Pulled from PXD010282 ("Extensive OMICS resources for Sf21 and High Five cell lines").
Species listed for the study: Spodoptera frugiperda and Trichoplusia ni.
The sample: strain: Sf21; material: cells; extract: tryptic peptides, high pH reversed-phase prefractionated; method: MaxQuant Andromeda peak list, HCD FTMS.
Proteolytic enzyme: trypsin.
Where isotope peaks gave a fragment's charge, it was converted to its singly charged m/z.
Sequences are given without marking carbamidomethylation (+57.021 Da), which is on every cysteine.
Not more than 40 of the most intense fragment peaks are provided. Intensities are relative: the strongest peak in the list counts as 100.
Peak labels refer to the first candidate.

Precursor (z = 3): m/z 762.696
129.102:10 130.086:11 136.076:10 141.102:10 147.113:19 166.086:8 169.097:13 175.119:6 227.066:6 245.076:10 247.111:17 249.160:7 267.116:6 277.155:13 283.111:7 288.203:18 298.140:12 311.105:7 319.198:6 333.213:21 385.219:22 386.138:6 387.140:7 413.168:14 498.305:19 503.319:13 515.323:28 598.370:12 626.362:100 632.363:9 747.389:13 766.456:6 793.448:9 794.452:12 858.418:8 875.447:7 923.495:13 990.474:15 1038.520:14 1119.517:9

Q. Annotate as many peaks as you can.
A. 129.10 y1-H2O, 130.09 y1-NH3, 141.10 PA-CO internal, 147.11 y1, 169.10 PA internal, 227.07 ED-H2O internal, 245.08 ED internal, 298.14 PAE internal, 333.21 y3, 385.22 b3, 413.17 PAED internal, 498.31 b4, 503.32 y5, 598.37 a5, 626.36 b5, 632.36 y6, 747.39 y7, 766.46 a7, 794.45 b7, 858.42 y8-NH3, 875.45 y8, 923.50 b8, 990.47 y9, 1038.52 b9, 1119.52 y10

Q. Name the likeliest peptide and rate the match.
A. RIDIQPAEDEEDQDEGLSVK
Confidence: 99%
Other possibilities: n/a

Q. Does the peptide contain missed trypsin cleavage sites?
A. Missed sites: 1, after R1.